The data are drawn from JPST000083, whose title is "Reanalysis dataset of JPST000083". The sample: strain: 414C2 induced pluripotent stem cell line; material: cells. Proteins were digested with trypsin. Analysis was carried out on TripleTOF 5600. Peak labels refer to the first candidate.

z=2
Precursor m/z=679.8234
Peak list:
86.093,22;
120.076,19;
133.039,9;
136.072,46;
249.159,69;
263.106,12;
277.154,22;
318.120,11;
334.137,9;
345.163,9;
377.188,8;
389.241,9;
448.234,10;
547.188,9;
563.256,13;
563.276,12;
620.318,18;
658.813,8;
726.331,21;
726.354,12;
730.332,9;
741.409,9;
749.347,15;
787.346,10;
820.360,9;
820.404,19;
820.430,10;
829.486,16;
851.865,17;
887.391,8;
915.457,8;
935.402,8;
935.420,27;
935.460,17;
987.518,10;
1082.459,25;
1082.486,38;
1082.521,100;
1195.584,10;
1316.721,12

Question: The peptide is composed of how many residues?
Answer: The peptide has 11 residues.

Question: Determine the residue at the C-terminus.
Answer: Lysine, i.e. K.

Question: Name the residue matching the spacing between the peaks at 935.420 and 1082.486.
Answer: Delta = 147.066; match: phenylalanine (F) (residue mass 147.068).

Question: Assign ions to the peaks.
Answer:
389.24: y3 +LEK
620.32: y5 +C[Carbamidomethyl]A
749.35: y6 +E
935.42: y8 +DA
1082.49: y9 +F
1195.58: y10 +I
277.15: b2 +YI
249.16: a2

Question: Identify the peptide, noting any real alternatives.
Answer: YIFDAEC[Carbamidomethyl]ALEK - 0.99